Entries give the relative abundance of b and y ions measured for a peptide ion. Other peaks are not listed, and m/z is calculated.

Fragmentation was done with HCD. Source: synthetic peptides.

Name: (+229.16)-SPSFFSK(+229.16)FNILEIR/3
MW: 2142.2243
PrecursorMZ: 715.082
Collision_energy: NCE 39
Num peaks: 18
175.119 466 y1
288.203 999 y2
317.202 500 b1
417.246 33 y3
501.287 67 b3
530.330 33 y4
620.361 166 b7 2+
648.355 67 b4
674.911 33 y9 2+
693.895 67 b8 2+
750.916 266 b9 2+
757.457 33 y6
807.458 133 b10 2+
864.000 100 b11 2+
904.525 33 y7
914.022 266 y13 2+
928.522 233 b12 2+
985.064 67 b13 2+

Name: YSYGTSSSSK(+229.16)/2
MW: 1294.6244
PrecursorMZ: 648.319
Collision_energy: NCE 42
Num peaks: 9
251.103 450 b2
376.276 529 y1
463.308 719 y2
550.340 849 y3
637.372 999 y4
724.404 929 y5
825.452 320 y6
882.473 549 y7
1045.536 70 y8

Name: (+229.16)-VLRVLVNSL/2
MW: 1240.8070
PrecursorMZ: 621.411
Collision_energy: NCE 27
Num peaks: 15
219.134 300 y2
329.239 210 b1
333.177 210 y3
405.792 170 b5 2+
432.245 80 y4
442.323 70 b2
455.326 210 b6 2+
512.347 549 b7 2+
555.863 999 b8 2+
598.424 60 b3
800.499 70 y7
810.576 70 b5
909.645 190 b6
913.583 150 y8
1023.688 130 b7

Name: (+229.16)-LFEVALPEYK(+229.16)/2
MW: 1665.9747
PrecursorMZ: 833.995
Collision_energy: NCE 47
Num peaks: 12
343.254 769 b1
376.276 300 y1
490.323 410 b2
539.339 260 y2
619.365 999 b3
668.382 40 y3
718.434 410 b4
765.434 260 y4
789.471 250 b5
878.518 30 y5
902.555 20 b6
949.556 10 y6

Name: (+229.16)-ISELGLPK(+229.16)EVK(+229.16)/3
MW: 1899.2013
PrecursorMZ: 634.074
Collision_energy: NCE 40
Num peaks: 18
343.254 459 b1
376.276 999 y1
430.286 180 b2
475.344 295 y2
529.852 802 y5 2+
559.329 524 b3
586.394 131 y6 2+
604.387 197 y3
614.905 147 y7 2+
671.447 213 y8 2+
672.413 197 b4
713.440 229 b9 2+
729.434 802 b5
735.968 82 y9 2+
779.484 262 y10 2+
842.518 426 b6
1058.697 426 y5
1228.803 98 y7

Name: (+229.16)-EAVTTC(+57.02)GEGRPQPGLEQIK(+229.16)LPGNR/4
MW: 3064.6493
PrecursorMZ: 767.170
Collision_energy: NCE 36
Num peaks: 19
175.119 500 y1
359.213 500 b1
430.250 250 b2
443.236 749 y4
529.318 500 b3
577.864 500 y8 2+
630.366 250 b4
645.819 749 b10 2+
663.723 999 y16 3+
731.414 250 b5
758.375 250 b12 2+
775.964 749 y12 2+
837.453 749 b19 3+
875.147 500 b20 3+
888.520 999 y14 2+
903.155 500 y23 3+
956.475 500 b16 2+
964.520 749 b23 3+
1077.508 500 b8

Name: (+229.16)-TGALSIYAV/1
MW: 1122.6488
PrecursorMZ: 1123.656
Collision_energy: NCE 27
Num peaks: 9
331.218 90 b1
352.187 10 y3
388.239 50 b2
459.276 240 b3
572.361 500 b4
659.393 709 b5
772.477 999 b6
935.540 869 b7
1006.577 679 b8

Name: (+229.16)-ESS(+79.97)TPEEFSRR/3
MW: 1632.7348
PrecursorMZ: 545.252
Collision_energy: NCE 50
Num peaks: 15
166.114 30 y2 2+
175.119 999 y1
209.630 30 y3 2+
283.164 160 y4 2+
331.220 350 y2
347.685 120 y5 2+
359.213 579 b1
412.206 20 y6 2+
418.252 130 y3
446.245 170 b2
460.733 130 y7 2+
565.320 40 y4
694.363 30 y5
823.406 20 y6
920.458 20 y7

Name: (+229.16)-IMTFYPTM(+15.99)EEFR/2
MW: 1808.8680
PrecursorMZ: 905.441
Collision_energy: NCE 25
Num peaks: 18
175.119 310 y1
322.187 829 y2
343.254 999 b1
451.230 320 y3
474.295 320 b2
575.342 240 b3
580.273 50 y4
722.411 340 b4
885.474 619 b5
925.408 280 y7
1088.472 160 y8
1230.610 100 b8
1235.540 130 y9
1336.588 190 y10
1359.653 170 b9
1467.628 579 y11
1488.695 400 b10
1635.764 100 b11

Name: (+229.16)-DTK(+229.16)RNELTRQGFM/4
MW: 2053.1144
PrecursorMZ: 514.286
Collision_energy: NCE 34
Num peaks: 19
150.058 999 y1
297.127 243 y2
320.539 459 b4 3+
345.197 972 b1
358.554 189 b5 3+
401.568 864 b6 3+
402.255 432 b3 2+
439.263 162 b7 3+
472.945 162 b8 3+
524.979 702 b9 3+
536.966 81 y11 3+
537.327 81 b5 2+
570.649 972 y12 3+
586.672 81 b11 3+
638.308 81 y5
708.914 81 b8 2+
739.356 432 y6
852.440 405 y7
1095.525 81 y9

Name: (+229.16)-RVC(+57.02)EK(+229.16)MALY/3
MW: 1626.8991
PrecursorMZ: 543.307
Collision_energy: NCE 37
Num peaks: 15
182.081 500 y1
193.639 87 b1 2+
295.165 262 y2
386.271 87 b1
387.710 162 b4 2+
485.340 87 b2
566.339 262 b5 2+
631.859 949 b6 2+
645.370 675 b3
667.378 999 b7 2+
723.920 237 b8 2+
774.413 225 b4
854.501 100 y5
1143.574 62 y7
1242.642 37 y8

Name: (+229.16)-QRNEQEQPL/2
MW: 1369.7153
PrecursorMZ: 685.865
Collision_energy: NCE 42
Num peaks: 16
132.102 60 y1
229.155 999 y2
358.229 100 b1
379.211 290 b4 2+
443.241 280 b5 2+
507.762 579 b6 2+
514.330 60 b2
571.791 390 b7 2+
620.318 40 b8 2+
628.373 20 b3
757.415 160 b4
857.400 30 y7
885.474 100 b5
1013.501 40 y8
1014.517 370 b6
1142.575 140 b7

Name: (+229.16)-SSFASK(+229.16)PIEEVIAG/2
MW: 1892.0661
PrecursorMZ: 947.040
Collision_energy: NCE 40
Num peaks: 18
147.076 20 y2
260.160 10 y3
317.202 190 b1
404.234 190 b2
551.303 210 b3
582.345 80 b7 2+
622.340 240 b4
638.887 260 b8 2+
703.408 699 b9 2+
709.372 170 b5
745.427 10 y12 2+
767.930 999 b10 2+
817.464 150 b11 2+
874.006 20 b12 2+
1066.630 60 b6
1276.767 10 b8
1405.809 20 b9
1534.852 10 b10